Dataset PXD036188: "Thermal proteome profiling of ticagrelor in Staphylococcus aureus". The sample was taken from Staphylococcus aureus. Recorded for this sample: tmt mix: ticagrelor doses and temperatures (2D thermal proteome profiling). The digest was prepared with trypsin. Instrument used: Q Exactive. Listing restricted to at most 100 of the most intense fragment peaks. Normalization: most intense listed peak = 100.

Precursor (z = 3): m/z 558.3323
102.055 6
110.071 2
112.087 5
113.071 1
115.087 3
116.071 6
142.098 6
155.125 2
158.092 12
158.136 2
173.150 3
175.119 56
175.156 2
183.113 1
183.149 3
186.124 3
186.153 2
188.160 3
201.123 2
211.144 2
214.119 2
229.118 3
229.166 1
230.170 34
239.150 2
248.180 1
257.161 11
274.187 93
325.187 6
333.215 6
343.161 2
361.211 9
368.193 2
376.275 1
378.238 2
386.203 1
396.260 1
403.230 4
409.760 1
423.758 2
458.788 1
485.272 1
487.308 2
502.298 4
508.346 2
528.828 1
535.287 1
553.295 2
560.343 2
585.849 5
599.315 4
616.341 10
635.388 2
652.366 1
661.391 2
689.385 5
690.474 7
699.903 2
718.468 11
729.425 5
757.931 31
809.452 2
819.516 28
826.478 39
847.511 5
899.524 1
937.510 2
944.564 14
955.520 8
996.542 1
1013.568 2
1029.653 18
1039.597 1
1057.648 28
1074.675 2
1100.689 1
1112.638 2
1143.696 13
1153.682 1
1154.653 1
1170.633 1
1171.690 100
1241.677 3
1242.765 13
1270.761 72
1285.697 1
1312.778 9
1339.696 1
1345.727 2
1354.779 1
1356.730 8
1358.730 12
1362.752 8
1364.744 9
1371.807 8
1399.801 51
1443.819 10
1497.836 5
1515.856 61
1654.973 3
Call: [TMT6plex]-MK[TMT6plex]EPLNVEVR
Chance of being right: 0.99
Modifications: a TMT 6/10/11-plex tag on the N-terminus and a TMT 6/10/11-plex tag on K2
Elemental formula: C68[13C]8H131N17[15N]2O20S
Monoisotopic mass: 1671.9748 Da
Mass error: +0.2 ppm
Intensity explained: 75%
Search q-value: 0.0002
Residues the ladder does not order: none
Matched peaks: 175.119 (y1+); 274.187 (y2+); 403.230 (y3+); 502.298 (y4+); 616.341 (y5+); 729.425 (y6+); 826.478 (y7+); 955.520 (y8+); 1312.778 (y9+); 361.211 (b1+); 718.468 (b2+); 847.511 (b3+); 944.564 (b4+); 1057.648 (b5+); 1171.690 (b6+); 1270.761 (b7+); 1399.801 (b8+); 158.092 (y1-NH3+); 257.161 (y2-NH3+); 386.203 (y3-NH3+); 485.272 (y4-NH3+); 599.315 (y5-NH3+); 809.452 (y7-NH3+); 937.510 (y8-H2O+); 1153.682 (b6-H2O+); 1154.653 (b6-NH3+); 333.215 (a1+); 690.474 (a2+); 819.516 (a3+); 1029.653 (a5+); 1143.696 (a6+); 1242.765 (a7+); 1371.807 (a8+); 183.149 (int PL-CO); 186.124 (int NV-CO); 201.123 (int VE-CO); 211.144 (int PL); 214.119 (int NV); 229.118 (int VE); 325.187 (int PLN); 343.161 (int NVE); 487.308 (int K[TMT6plex]E); 553.295 (int PLNVE); 652.366 (int PLNVEV); 102.055 (imm(E)); 112.087 (imm(R-NH3)); 230.170 (whole tag)